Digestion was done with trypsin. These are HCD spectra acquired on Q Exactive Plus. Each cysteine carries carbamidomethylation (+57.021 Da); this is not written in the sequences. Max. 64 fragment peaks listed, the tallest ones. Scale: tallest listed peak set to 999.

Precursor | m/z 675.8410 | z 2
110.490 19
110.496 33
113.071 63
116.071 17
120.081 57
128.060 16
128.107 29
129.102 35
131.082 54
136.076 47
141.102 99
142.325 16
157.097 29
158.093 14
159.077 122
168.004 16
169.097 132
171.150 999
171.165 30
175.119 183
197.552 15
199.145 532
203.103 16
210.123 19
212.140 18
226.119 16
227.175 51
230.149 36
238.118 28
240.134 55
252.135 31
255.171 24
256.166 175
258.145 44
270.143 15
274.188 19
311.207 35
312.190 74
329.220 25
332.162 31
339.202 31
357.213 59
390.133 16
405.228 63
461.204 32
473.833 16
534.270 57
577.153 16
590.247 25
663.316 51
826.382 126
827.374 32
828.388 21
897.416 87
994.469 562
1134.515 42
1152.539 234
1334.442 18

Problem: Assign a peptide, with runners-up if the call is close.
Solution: VVGTPAYEEMVR
Match probability: 0.99
Also possible: none

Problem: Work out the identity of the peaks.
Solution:
129.102 → internal VG-CO
131.082 → internal GT-CO
136.076 → Imm-Y
141.102 → internal PA-CO
157.097 → internal VG
158.093 → y1-NH3
159.077 → internal GT
169.097 → internal PA
171.150 → a2
175.119 → y1
199.145 → b2
240.134 → internal VGT-H2O
252.135 → internal TPA-H2O
256.166 → b3
258.145 → internal VGT
270.143 → internal TPA
274.188 → y2
329.220 → a4
332.162 → internal PAY
339.202 → b4-H2O
357.213 → b4
390.133 → internal EEM
405.228 → y3
461.204 → internal PAYE
534.270 → y4
590.247 → internal PAYEE
663.316 → y5
826.382 → y6
827.374 → y6 M+1
828.388 → y6 M+2
897.416 → y7
994.469 → y8
1152.539 → y10

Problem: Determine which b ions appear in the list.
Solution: b2, b3 and b4.